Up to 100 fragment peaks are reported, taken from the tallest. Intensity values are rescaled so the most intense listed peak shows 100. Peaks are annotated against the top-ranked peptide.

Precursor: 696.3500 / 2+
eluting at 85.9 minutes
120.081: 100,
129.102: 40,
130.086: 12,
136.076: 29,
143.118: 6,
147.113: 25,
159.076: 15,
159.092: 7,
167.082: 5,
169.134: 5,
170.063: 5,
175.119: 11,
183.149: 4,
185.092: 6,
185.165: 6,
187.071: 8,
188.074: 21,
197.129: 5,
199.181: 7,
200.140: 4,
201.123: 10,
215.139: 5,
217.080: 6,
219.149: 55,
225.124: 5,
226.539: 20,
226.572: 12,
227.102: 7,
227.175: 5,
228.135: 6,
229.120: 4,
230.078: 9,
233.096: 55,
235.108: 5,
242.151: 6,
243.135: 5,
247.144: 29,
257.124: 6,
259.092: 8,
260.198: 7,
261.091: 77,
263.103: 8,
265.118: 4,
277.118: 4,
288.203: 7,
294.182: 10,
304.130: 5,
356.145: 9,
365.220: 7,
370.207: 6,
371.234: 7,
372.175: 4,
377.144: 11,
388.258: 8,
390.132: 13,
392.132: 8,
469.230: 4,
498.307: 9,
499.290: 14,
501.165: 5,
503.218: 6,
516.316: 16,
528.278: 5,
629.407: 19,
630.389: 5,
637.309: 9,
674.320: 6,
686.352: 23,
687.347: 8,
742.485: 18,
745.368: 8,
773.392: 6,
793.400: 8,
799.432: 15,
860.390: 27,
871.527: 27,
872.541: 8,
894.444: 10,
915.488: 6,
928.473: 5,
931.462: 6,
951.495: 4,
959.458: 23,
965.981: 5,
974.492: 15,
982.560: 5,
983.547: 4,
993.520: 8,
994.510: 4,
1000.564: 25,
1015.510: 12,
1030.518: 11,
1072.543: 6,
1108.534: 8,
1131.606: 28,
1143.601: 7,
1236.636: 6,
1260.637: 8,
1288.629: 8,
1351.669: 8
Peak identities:
ion	m/z
b2	261.091
a2	233.096
y1-H2O	129.102
y9	1131.606
y7	871.527
y1	147.113
y8	1000.564
y5	629.407
y6	742.485
y4	516.316
y4-NH3	499.290
int. EME	390.132
y1-NH3	130.086
y4-H2O	498.307
y10	1260.637
p-H2O++	687.347
b3	392.132
y3	388.258
y3-NH3	371.234
y2	260.198
int. MEEL	503.218
int. IQQ	370.207
y8-H2O	982.560
int. EEL	372.175
y8-NH3	983.547
Hits:
1) MEMEELIQQLK	99%
PTMs: none
Chemical formula: C59H102N14O20S2
Matched intensity: 36%
Cleavages seen: 10 of 10
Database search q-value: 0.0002
Protein match: Acetyl-CoA carboxylase, carboxyltransferase component (Subunits alpha and beta) (Ferpe_1626, H9UDU2)
Residues: 1-11
Taxon: Fervidobacterium pennivorans
Order not fixed by the main ion series: none

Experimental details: Source organism: Fervidobacterium pennivorans DSM 9078. Experimental condition: strain: DSM 9078; genome: CP003260. The enzyme used for digestion was trypsin. The mass spectrometer used for acquisition was Orbitrap Exploris 480.